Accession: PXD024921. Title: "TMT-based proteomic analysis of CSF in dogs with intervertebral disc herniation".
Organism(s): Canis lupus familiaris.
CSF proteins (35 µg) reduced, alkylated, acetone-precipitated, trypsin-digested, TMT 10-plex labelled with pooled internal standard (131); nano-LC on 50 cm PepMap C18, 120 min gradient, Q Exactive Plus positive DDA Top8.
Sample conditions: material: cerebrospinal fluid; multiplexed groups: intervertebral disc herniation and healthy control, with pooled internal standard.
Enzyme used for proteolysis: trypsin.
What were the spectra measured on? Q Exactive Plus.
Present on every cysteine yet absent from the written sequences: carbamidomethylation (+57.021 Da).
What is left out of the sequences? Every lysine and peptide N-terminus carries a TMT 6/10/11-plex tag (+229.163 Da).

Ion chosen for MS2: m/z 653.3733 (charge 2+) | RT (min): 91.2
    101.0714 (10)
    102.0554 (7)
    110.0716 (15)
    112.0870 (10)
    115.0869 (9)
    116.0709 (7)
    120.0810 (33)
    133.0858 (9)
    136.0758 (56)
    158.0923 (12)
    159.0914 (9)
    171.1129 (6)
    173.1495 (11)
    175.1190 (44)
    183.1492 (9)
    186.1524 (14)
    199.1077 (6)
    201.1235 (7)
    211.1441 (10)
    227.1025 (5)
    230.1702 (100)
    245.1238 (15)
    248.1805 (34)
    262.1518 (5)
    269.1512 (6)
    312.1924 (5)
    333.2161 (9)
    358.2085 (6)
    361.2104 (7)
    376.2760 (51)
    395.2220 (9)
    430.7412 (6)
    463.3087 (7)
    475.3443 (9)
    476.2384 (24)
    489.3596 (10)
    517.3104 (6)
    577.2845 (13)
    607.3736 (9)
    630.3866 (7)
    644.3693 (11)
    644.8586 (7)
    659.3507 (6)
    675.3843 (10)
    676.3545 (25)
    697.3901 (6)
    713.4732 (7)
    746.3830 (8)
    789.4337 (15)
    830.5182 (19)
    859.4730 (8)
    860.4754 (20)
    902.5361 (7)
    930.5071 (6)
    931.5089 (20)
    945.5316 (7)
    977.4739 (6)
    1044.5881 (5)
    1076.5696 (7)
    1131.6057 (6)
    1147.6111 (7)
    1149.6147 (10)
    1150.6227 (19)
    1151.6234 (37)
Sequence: MDTVIAALSR
Estimated confidence: 0.99
Modifications: only the fixed ones
Calculated monoisotopic mass: 1304.7325 Da
Protein match: Corticosteroid-binding globulin (SERPINA6, A0A8C0MW95)
Residues: 272-281
Annotation:
    101.0714 (10) none
    102.0554 (7) none
    110.0716 (15) none
    112.0870 (10) imm. R-NH3
    115.0869 (9) none
    116.0709 (7) none
    120.0810 (33) none
    133.0858 (9) none
    136.0758 (56) none
    158.0923 (12) y1-NH3
    159.0914 (9) none
    171.1129 (6) none
    173.1495 (11) none
    175.1190 (44) y1
    183.1492 (9) none
    186.1524 (14) none
    199.1077 (6) none
    201.1235 (7) none
    211.1441 (10) none
    227.1025 (5) none
    230.1702 (100) intact tag
    245.1238 (15) y2-NH3
    248.1805 (34) none
    262.1518 (5) y2
    269.1512 (6) none
    312.1924 (5) none
    333.2161 (9) a1
    358.2085 (6) y3-NH3
    361.2104 (7) b1
    376.2760 (51) none
    395.2220 (9) none
    430.7412 (6) none
    463.3087 (7) none
    475.3443 (9) none
    476.2384 (24) b2
    489.3596 (10) none
    517.3104 (6) y5
    577.2845 (13) b3
    607.3736 (9) none
    630.3866 (7) y6
    644.3693 (11) parent-H2O++
    644.8586 (7) parent-NH3++
    659.3507 (6) none
    675.3843 (10) none
    676.3545 (25) b4
    697.3901 (6) none
    713.4732 (7) none
    746.3830 (8) none
    789.4337 (15) b5
    830.5182 (19) y8
    859.4730 (8) none
    860.4754 (20) b6
    902.5361 (7) none
    930.5071 (6) none
    931.5089 (20) b7
    945.5316 (7) y9
    977.4739 (6) none
    1044.5881 (5) b8
    1076.5696 (7) none
    1131.6057 (6) b9
    1147.6111 (7) none
    1149.6147 (10) none
    1150.6227 (19) none
    1151.6234 (37) none